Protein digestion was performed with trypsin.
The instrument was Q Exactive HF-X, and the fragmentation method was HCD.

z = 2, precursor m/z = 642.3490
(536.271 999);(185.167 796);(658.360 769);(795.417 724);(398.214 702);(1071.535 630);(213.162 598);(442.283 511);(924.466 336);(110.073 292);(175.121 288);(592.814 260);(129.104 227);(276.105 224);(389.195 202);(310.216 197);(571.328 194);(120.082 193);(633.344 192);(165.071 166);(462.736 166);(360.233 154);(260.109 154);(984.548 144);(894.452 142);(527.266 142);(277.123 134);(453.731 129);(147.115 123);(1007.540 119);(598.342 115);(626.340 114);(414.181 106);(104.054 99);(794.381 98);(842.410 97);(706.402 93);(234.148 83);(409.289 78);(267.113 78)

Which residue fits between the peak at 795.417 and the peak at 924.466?
A difference of 129.049 is observed; it matches glutamate (E), residue mass 129.043.

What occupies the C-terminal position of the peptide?
Arginine, symbol R.

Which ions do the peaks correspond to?
175.121 [y1 +R] | 442.283 [y4 +PAV] | 571.328 [y5 +E] | 658.360 [y6 +S] | 795.417 [y7 +H] | 398.214 [y7++] | 924.466 [y8 +E] | 462.736 [y8++] | 1071.535 [y9 +F] | 536.271 [y9++] | 592.814 [y10++ +I] | 213.162 [b2 +VI] | 360.233 [b3 +F] | 626.340 [b5 +EH] | 842.410 [b7 +SE] | 453.731 [y8-H2O++] | 527.266 [y9-H2O++] | 185.167 [a2] | 598.342 [a5] | 633.344 [precursor-H2O++] | 267.113 [int(EH)] | 277.123 [int(FE)] | 414.181 [int(FEH)] | 110.073 [H immonium] | 120.082 [F immonium]

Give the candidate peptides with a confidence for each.
VIFEHSEPAVR 0.99

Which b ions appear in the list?
b2, b3, b5 and b7.